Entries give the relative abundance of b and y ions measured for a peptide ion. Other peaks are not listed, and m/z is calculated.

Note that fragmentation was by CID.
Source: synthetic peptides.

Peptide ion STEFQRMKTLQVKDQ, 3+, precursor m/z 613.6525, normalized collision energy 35
mass=189.087;height=3[b2+] mass=245.137;height=25[y4++] mass=262.103;height=8[y2+] mass=309.166;height=2[y5++] mass=318.130;height=4[b3+] mass=365.708;height=4[y6++]
mass=375.182;height=1[b6++] mass=390.198;height=9[y3+] mass=416.232;height=6[y7++] mass=440.703;height=3[b7++] mass=465.198;height=4[b4+] mass=480.280;height=5[y8++]
mass=489.267;height=19[y4+] mass=504.750;height=14[b8++] mass=545.800;height=14[y9++] mass=555.274;height=36[b9++] mass=593.257;height=25[b5+] mass=617.325;height=3[y5+]
mass=623.850;height=8[y10++] mass=675.845;height=3[b11++] mass=687.880;height=14[y11++] mass=725.380;height=19[b12++] mass=730.409;height=24[y6+] mass=749.358;height=13[b6+]
mass=761.414;height=37[y12++] mass=789.427;height=44[b13++] mass=825.935;height=59[y13++] mass=831.457;height=28[y7+] mass=846.941;height=100[b14++] mass=876.459;height=3[y14++]
mass=880.398;height=14[b7+] mass=959.552;height=3[y8+] mass=1008.493;height=15[b8+] mass=1109.541;height=2[b9+] mass=1222.625;height=2[b10+]

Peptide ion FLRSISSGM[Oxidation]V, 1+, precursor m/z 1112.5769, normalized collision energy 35
mass=417.261;height=24[b3+] mass=504.293;height=19[b4+] mass=609.291;height=6[y6+] mass=617.377;height=20[b5+] mass=696.323;height=4[y7+] mass=704.409;height=40[b6+]
mass=791.441;height=21[b7+] mass=848.462;height=26[b8+] mass=852.424;height=34[y8+] mass=965.508;height=6[y9+] mass=995.498;height=100[b9+]

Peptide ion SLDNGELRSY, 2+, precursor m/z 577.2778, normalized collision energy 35
mass=182.081;height=9[y1+] mass=201.123;height=19[b2+] mass=269.113;height=33[y2+] mass=316.150;height=14[b3+] mass=425.214;height=57[y3+] mass=430.193;height=10[b4+]
mass=443.225;height=6[b8++] mass=477.220;height=20[y8++] mass=486.741;height=25[b9++] mass=487.215;height=11[b5+] mass=533.762;height=5[y9++] mass=538.298;height=62[y4+]
mass=616.257;height=9[b6+] mass=667.341;height=19[y5+] mass=724.362;height=40[y6+] mass=729.341;height=9[b7+] mass=838.405;height=31[y7+] mass=885.442;height=48[b8+]
mass=953.432;height=100[y8+] mass=972.474;height=16[b9+]